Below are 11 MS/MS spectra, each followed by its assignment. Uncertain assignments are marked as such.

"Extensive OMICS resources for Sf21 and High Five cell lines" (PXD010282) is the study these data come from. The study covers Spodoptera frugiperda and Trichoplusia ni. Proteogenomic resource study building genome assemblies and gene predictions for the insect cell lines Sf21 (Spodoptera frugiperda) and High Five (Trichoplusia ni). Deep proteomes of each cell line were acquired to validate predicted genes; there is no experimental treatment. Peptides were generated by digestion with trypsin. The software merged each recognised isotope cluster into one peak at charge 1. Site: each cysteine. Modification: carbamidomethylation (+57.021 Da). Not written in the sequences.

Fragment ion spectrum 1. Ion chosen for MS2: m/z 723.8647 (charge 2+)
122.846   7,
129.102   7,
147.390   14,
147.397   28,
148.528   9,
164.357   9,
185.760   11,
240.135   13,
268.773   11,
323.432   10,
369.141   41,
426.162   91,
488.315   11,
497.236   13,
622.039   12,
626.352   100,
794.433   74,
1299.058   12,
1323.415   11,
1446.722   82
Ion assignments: 626.35 is y6, 426.16 is b4, 1446.72 is p, 794.43 is y8, 369.14 is b3, 129.10 is y1-18
Putative peptide: [-17.0265]-QEQGVQPAPPADVK
Conf.: fairly high
Calculated mass: 1445.7151 Da
Precursor mass error: -0.1 ppm
Residues the ladder does not order: Q1-Q3, V5-Q6, P7-A8, P9-K14

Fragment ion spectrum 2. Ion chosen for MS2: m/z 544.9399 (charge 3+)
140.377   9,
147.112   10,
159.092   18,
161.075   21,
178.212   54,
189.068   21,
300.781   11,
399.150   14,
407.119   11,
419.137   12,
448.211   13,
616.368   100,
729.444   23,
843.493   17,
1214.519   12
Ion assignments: 616.37 is y6, 729.44 is y7, 189.07 is b2, 161.08 is a2, 159.09 is W immonium, 843.49 is y8, 147.11 is y1
Putative peptide: GMVDSNWNIGAVLEK
Conf.: fairly high
Calculated mass: 1631.7977 Da
Precursor mass error: +0.1 ppm
Residues the ladder does not order: G1-M2, V3-W7, G10-E14

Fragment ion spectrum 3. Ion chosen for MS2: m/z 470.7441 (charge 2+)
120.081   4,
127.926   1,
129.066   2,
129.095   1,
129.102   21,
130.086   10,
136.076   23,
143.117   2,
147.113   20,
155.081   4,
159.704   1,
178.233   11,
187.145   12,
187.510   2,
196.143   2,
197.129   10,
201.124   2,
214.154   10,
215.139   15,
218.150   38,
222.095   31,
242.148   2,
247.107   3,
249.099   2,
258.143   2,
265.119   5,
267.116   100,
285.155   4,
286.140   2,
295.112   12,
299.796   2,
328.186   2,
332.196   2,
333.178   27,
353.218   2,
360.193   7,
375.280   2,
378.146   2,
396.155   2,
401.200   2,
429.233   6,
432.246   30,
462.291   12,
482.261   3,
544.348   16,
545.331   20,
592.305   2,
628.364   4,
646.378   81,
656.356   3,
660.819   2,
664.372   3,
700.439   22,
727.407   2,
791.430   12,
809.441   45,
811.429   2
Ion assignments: 267.12 is a2, 646.38 is y6, 809.44 is y7, 218.15 is y2, 432.25 is y4, 333.18 is y3, 136.08 is Y immonium, 129.10 is y1-18, 147.11 is y1, 545.33 is y5, 215.14 is internal TL, 187.15 is internal TL-28, 791.43 is y7-18, 295.11 is b2, 130.09 is y1-17, 197.13 is internal TL-18, 429.23 is internal TLVD, 265.12 is internal YT, 628.36 is y6-18, 247.11 is internal YT-18, 328.19 is internal LVD, 396.16 is b3, 286.14 is internal VDA, 378.15 is b3-18, 201.12 is y2-17
Putative peptide: MYTLVDAK
Conf.: high
Calculated mass: 939.4736 Da
Precursor mass error: +0.1 ppm
Residues the ladder does not order: none

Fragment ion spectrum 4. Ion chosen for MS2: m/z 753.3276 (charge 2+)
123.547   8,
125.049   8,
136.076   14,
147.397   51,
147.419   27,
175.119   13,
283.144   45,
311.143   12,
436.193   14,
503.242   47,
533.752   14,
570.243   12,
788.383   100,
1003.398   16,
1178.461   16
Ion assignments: 788.38 is y6, 503.24 is y4, 283.14 is a2, 136.08 is Y immonium, 175.12 is y1, 311.14 is b2
Putative peptide: FYEYDERPACR
Conf.: fairly high
Calculated mass: 1504.6405 Da
Precursor mass error: +0.1 ppm
Residues the ladder does not order: F1-Y2, E3-D5, E6-R7, P8-C10

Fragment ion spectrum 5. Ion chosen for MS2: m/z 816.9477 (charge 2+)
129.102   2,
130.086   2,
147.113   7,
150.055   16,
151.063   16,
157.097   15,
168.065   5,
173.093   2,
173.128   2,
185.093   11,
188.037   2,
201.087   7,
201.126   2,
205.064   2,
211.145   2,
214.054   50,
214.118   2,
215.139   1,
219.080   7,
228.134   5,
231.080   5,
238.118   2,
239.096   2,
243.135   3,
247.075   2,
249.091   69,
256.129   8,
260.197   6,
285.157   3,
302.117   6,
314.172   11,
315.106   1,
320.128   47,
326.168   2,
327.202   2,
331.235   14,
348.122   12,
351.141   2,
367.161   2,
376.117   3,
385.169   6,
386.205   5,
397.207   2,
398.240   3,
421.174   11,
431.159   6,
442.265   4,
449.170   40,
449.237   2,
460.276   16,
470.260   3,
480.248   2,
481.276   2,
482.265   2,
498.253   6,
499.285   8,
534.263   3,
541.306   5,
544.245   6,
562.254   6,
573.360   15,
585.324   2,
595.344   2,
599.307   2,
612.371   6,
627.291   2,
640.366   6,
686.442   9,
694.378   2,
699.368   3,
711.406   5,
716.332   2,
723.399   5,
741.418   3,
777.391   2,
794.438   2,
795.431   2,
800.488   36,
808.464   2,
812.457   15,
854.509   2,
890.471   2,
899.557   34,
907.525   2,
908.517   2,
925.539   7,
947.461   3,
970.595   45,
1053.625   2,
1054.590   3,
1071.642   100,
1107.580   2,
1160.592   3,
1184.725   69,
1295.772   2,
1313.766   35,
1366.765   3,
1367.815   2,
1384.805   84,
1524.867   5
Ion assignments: 1071.64 is y10, 1384.81 is y13, 1184.73 is y11, 249.09 is b2, 320.13 is b3, 970.60 is y9, 449.17 is b4, 800.49 is y7, 1313.77 is y12, 899.56 is y8, 460.28 is y4, 573.36 is y5, 331.24 is y3, 348.12 is internal M[+15.9949]AE, 314.17 is internal AEL, 185.09 is b2-64, 421.17 is a4, 686.44 is y6, 256.13 is b3-64, 147.11 is y1, 201.09 is internal AE, 219.08 is internal M[+15.9949]A, 431.16 is b4-18, 302.12 is b3-18, 260.20 is y2, 544.25 is b5-18, 498.25 is b5-64, 562.25 is b5, 385.17 is b4-64, 228.13 is internal NI, 386.21 is internal TAVN, 231.08 is b2-18, 442.27 is y4-18, 398.24 is internal AVNI, 285.16 is internal AVN, 534.26 is a5, 243.14 is internal EL, 470.26 is internal NILE, 130.09 is y1-17, 1053.63 is y10-18, 599.31 is b6-64, 214.12 is internal VN, 129.10 is y1-18, 173.09 is internal TA, 327.20 is internal VNI, 716.33 is b7-18, 215.14 is internal LT
Putative peptide: TM[+15.9949]AELTAVNILEALK
Conf.: high
Calculated mass: 1631.8804 Da
Precursor mass error: +0.3 ppm
Residues the ladder does not order: T1-M2

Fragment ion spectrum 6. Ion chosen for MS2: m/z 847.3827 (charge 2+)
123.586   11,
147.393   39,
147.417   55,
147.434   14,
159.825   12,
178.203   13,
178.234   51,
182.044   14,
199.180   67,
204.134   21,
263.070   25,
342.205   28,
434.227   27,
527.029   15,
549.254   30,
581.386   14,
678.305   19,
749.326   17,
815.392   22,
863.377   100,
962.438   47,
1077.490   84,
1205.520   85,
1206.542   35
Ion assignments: 863.38 is y8, 1205.52 is y12, 1077.49 is y10, 199.18 is a2, 962.44 is y9, 549.25 is y5, 342.21 is b3, 434.23 is y4, 263.07 is internal DM[+15.9949], 815.39 is p-64^2, 204.13 is y2, 678.31 is y6, 749.33 is y7
Putative peptide: LLDM[+15.9949]GADVNAEDTEGK
Conf.: high
Calculated mass: 1692.7512 Da
Precursor mass error: -0.2 ppm
Residues the ladder does not order: L1-D3, G5-A6, T13-E14, G15-K16

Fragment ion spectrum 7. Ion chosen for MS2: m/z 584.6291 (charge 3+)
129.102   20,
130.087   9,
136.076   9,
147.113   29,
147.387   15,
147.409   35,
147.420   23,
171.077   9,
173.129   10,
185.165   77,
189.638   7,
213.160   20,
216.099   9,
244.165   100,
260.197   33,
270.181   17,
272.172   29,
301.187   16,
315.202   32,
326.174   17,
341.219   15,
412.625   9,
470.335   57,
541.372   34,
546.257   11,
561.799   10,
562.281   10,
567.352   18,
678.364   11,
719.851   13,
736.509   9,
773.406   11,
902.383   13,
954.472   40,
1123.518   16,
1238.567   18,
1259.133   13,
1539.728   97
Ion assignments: 1539.73 is y13, 185.17 is a2, 147.11 is y1, 213.16 is b2, 129.10 is y1-18, 1238.57 is y10, 1123.52 is y9, 719.85 is y12^2, 130.09 is y1-17
Putative peptide: VITSLDSLM[+15.9949]DEQEKK
Conf.: fairly high
Calculated mass: 1750.8659 Da
Precursor mass error: -0.2 ppm
Residues the ladder does not order: V1-I2, S4-L5, S7-K14

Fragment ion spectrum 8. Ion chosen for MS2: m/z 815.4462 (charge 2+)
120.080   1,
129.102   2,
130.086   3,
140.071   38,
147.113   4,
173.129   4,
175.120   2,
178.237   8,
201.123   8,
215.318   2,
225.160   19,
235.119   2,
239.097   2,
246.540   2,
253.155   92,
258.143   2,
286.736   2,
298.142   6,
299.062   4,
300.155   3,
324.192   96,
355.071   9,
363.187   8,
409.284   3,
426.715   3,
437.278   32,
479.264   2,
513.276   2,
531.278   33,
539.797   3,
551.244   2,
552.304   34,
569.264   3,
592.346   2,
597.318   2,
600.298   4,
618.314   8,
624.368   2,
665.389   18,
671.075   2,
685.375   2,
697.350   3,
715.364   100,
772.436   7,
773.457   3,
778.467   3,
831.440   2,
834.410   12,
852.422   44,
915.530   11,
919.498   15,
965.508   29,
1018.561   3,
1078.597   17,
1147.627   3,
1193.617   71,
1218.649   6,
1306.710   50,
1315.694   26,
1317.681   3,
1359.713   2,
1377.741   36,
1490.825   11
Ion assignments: 715.36 is y7, 324.19 is b3, 253.16 is b2, 1193.62 is y11, 1306.71 is y12, 852.42 is y8, 140.07 is b1, 1377.74 is y13, 552.30 is b5, 531.28 is y5, 437.28 is b4, 965.51 is y9, 225.16 is a2, 665.39 is b6, 1078.60 is y10, 834.41 is y8-18, 915.53 is b8, 1490.83 is y14, 363.19 is y3, 618.31 is y6, 147.11 is y1, 600.30 is y6-18, 778.47 is b7, 697.35 is y7-18, 426.72 is y8^2, 300.16 is internal AID, 130.09 is y1-17, 409.28 is a4, 539.80 is y10^2, 597.32 is y11^2, 235.12 is internal HP, 258.14 is y2-18, 479.26 is internal DLLH, 129.10 is y1-18
Putative peptide: [+42.0106]-PLAIDLLHPSPASEK
Conf.: high
Calculated mass: 1628.8774 Da
Precursor mass error: +0.3 ppm
Residues the ladder does not order: P11-A12, S13-E14

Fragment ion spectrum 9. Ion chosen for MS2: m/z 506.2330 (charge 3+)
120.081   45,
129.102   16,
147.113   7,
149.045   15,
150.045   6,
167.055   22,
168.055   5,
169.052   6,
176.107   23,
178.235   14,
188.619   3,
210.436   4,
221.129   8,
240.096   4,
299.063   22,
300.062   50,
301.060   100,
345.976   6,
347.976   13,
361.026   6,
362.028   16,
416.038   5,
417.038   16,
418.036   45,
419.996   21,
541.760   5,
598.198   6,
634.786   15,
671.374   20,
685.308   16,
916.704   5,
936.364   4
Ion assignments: 120.08 is F immonium, 671.37 is y6, 129.10 is y1-18, 685.31 is y12^2, 634.79 is y11^2, 221.13 is a2, 147.11 is y1, 541.76 is y9^2
Putative peptide: FTGECNHPDAQIK
Conf.: fairly high
Calculated mass: 1515.6776 Da
Precursor mass error: -0.3 ppm
Residues the ladder does not order: G3-E4, C5-H7, P8-I12

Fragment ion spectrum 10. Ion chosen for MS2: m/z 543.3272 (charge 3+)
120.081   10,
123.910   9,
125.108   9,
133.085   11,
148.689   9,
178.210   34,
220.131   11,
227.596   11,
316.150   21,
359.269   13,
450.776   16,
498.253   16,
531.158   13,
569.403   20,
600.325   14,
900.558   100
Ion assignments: 900.56 is y8, 316.15 is internal VTD, 569.40 is y5, 498.25 is b5-18, 450.78 is y8^2, 359.27 is y3, 120.08 is F immonium
Putative peptide: TVTDVLVPSFPILVK
Conf.: low

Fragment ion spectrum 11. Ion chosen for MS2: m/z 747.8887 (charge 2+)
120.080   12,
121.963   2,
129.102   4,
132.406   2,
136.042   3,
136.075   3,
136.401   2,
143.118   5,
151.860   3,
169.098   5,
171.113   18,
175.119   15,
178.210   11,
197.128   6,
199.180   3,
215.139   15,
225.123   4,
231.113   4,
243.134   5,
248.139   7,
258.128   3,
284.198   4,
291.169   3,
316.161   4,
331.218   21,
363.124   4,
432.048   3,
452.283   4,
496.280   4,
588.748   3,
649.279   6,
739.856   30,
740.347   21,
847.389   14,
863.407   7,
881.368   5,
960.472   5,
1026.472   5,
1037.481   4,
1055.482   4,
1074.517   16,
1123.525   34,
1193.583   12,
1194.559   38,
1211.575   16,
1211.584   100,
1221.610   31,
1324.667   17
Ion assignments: 1211.58 is y10, 1194.56 is y10-17, 331.22 is y2, 171.11 is b2, 1324.67 is y11, 175.12 is y1, 120.08 is F immonium, 1193.58 is y10-18, 169.10 is internal PA, 143.12 is a2, 1026.47 is y8-17, 452.28 is b5, 284.20 is b3
Putative peptide: AVIPAFSFESDRR
Conf.: fairly high
Calculated mass: 1493.7627 Da
Precursor mass error: +0.1 ppm
Residues the ladder does not order: A1-V2, P4-A5, F6-D11